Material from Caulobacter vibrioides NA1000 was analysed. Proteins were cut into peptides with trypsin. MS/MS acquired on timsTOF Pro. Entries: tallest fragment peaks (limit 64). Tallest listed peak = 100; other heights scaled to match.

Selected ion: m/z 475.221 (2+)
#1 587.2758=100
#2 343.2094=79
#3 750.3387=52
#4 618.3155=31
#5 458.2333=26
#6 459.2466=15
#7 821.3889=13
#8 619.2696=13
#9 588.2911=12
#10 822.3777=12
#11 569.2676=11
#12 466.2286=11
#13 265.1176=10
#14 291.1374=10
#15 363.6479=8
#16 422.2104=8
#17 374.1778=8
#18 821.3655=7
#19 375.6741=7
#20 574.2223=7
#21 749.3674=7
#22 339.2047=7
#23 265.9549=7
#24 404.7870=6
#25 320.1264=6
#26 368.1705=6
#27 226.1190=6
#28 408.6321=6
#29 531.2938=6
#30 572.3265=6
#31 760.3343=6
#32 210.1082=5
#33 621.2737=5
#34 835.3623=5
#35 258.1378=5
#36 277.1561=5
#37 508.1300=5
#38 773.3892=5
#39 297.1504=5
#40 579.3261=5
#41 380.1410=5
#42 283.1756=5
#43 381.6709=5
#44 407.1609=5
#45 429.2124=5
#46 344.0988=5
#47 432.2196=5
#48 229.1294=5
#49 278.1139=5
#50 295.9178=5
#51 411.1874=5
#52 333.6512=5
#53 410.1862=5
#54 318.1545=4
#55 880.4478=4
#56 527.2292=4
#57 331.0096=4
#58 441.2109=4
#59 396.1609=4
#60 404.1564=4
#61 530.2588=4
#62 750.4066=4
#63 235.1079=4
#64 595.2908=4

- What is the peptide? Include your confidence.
  GAAYEDPAR
How sure: 0.99

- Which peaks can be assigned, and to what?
  y(2)-17	229.1294
int. AY	235.1079
y(3)	343.2094
y(6)^2	375.6741
y(7)^2	411.1874
y(4)-17	441.2109
y(4)	458.2333
y(5)-18	569.2676
y(5)	587.2758
y(6)	750.3387
y(7)	821.3889

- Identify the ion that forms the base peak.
  The peak at m/z 587.2758 belongs to y(5), i.e. the last 5 residues (EDPAR), charge 1+.

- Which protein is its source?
  Zinc protease (CCNA_03509, A0A0H3CBS2), residues 34 to 42.

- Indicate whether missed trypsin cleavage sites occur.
  No, none.

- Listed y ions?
  y3, y4, y5, y6 and y7.